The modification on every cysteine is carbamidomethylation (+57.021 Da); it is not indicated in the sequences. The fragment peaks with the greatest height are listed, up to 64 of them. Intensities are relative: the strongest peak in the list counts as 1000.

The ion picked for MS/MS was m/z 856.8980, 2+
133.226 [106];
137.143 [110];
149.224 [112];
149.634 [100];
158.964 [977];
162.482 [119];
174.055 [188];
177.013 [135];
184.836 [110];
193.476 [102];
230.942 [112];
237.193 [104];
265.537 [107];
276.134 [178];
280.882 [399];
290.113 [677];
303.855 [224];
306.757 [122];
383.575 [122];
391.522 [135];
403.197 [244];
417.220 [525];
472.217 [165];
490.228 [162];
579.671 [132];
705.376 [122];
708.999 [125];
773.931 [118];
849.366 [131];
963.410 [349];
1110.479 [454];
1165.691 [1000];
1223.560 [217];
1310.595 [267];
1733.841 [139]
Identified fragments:
472.217 → y4-H2O
490.228 → y4
1223.560 → b10
Matches:
- YEEALQEGRFEDAR 60%
Observed mass: 1711.781 Da

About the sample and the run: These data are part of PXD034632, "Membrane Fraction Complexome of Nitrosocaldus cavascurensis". The analysed material came from Candidatus Nitrosocaldus cavascurensis. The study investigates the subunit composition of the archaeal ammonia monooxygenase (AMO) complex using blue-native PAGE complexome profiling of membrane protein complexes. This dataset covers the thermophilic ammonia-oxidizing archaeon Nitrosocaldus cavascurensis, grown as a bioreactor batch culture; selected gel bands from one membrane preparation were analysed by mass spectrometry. Experimental condition: material: cell membrane fraction; medium: freshwater medium with 1 mM ammonium chloride and 1 mM pyruvate; setting: bioreactor batch culture at 68 °C, pH 7.0; extract: n-dodecyl-beta-D-maltoside solubilized membrane proteins, blue-native PAGE gel bands. Peptides were produced with trypsin as the protease. Acquisition was done on Q Exactive HF. The software merged each recognised isotope cluster into one peak at charge 1.